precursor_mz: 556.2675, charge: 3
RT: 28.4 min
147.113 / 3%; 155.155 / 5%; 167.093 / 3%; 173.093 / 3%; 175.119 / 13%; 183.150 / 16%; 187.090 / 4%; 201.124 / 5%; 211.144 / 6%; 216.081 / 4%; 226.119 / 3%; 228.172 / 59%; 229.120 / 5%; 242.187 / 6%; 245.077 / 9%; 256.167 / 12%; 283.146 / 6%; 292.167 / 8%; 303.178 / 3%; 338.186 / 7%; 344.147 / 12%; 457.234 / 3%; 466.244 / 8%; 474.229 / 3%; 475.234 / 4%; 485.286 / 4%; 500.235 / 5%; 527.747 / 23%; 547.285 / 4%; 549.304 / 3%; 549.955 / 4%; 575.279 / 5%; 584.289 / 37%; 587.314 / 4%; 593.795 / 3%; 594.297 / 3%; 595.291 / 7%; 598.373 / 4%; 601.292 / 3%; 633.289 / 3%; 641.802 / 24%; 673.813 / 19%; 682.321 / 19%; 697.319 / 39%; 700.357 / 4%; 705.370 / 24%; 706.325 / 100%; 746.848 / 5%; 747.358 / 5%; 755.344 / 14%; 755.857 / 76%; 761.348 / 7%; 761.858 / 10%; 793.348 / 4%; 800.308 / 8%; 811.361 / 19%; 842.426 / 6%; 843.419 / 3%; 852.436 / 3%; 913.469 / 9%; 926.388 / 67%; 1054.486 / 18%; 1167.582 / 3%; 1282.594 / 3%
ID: [Carbamidomethyl]-VVEDLKDESEQYR 0.80; else other 0.20
Precursor neutral mass: 1665.781 Da
Fragment matches: 175.119 is y1, 201.124 is internal VE-CO, 228.172 is a2, 229.120 is internal VE, 242.187 is internal LK, 245.077 is internal ED, 256.167 is b2, 338.186 is y2, 344.147 is internal VED, 457.234 is internal VEDL, 466.244 is y3, 500.235 is b4, 527.747 is y8++, 575.279 is y9-H2O++, 584.289 is y9++, 595.291 is y4, 601.292 is b10++, 633.289 is y10-NH3++, 641.802 is y10++, 682.321 is y5, 697.319 is y11-H2O++, 706.325 is y11++, 746.848 is b12++, 755.857 is y12++, 793.348 is y6-H2O, 811.361 is y6, 926.388 is y7, 1054.486 is y8, 1167.582 is y9, 1282.594 is y10

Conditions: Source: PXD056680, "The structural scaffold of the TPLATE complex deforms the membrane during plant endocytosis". The sample comes from Arabidopsis thaliana. The study determines the structure and flexibility of the plant TPLATE endocytic complex by integrative structural approaches including crosslinking mass spectrometry. Cleaved with trypsin.